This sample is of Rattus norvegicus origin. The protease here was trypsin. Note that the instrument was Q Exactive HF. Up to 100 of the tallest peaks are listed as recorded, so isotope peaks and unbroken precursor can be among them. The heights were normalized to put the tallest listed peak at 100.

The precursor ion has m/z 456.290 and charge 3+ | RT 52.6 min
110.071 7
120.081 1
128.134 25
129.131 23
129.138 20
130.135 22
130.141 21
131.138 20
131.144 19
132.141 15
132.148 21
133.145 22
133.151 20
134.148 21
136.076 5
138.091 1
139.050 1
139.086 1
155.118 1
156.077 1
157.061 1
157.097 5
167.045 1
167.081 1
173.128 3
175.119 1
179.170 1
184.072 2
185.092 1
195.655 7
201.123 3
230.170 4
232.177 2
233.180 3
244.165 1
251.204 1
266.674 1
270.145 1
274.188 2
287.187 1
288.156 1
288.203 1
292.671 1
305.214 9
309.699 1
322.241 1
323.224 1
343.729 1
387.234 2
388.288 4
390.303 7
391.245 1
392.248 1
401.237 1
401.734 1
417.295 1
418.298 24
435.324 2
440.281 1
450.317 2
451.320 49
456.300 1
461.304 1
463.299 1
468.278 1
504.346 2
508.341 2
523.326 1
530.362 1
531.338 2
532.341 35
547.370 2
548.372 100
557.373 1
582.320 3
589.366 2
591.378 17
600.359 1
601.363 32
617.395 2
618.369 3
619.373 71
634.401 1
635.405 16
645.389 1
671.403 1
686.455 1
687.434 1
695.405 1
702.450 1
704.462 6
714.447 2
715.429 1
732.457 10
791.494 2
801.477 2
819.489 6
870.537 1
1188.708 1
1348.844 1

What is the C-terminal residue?
K (lysine).

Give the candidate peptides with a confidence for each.
#1 [TMTpro]-INSLSPK[TMTpro], 99%

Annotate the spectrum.
548.372	y2
619.373	b3
451.320	y1
532.341	b2
601.363	b3-18
128.134	reporter ion
418.298	b1
129.131	reporter ion
130.135	reporter ion
133.145	reporter ion
130.141	reporter ion
132.148	reporter ion
134.148	reporter ion
131.138	reporter ion
129.138	reporter ion
133.151	reporter ion
131.144	reporter ion
591.378	a3
635.405	y3
132.141	reporter ion
732.457	b4
305.214	intact tag
390.303	a1
704.462	a4
819.489	b5
157.097	internal-SP-28
173.128	internal-SL-28
201.123	internal-SL
714.447	b4-18
801.477	b5-18
504.346	a2
791.494	a5
617.395	y3-18
185.092	internal-SP
288.156	internal-SLS
715.429	b4-17
167.081	internal-SP-18
270.145	internal-SLS-18
530.362	y2-18

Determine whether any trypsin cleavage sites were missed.
None were missed.

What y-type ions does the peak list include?
y1, y2 and y3.

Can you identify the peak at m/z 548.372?
The ion at m/z 548.372 is y2, corresponding to the last 2 residues (PK), charge 1+.

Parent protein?
Leucine-rich glioma-inactivated protein 1 (Lgi1, Q8K4Y5), residues 211 to 217.